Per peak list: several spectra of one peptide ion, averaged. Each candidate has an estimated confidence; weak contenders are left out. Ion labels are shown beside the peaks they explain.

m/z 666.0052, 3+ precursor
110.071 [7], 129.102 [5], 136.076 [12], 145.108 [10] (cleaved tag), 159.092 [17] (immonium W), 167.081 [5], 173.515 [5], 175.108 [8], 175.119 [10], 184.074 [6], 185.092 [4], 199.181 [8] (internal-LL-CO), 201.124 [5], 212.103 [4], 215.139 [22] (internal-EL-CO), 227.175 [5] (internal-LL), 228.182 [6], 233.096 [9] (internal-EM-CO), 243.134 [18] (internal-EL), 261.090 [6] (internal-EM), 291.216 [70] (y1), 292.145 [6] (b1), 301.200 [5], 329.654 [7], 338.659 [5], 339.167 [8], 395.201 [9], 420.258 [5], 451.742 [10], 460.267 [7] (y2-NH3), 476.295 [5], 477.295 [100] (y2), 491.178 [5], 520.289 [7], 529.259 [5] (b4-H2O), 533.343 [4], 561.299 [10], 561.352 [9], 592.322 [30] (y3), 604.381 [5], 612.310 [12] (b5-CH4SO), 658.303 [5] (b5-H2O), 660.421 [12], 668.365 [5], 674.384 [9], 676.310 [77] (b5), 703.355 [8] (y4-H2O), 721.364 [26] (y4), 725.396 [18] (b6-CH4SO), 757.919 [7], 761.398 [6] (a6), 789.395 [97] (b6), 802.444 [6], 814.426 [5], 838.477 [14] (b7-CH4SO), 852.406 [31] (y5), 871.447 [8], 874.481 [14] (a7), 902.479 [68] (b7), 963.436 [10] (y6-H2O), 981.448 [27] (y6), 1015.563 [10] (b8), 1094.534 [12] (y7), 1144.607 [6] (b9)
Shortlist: {"(+144.10)-M(+15.99)GPTELLIEMEDWK(+144.10)": "very high, 99%"}
PTMs: an iTRAQ 4-plex tag on the N-terminus, oxidation on M1 and an iTRAQ 4-plex tag on K14 | Molecular formula: C83[13C]6H142N18[15N]2O27S2 | Theoretical neutral mass: 1994.9937 Da | Backbone bonds with an ion: 10 of 13

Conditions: The sample was taken from Plasmodium falciparum. Method used for fragmentation: HCD.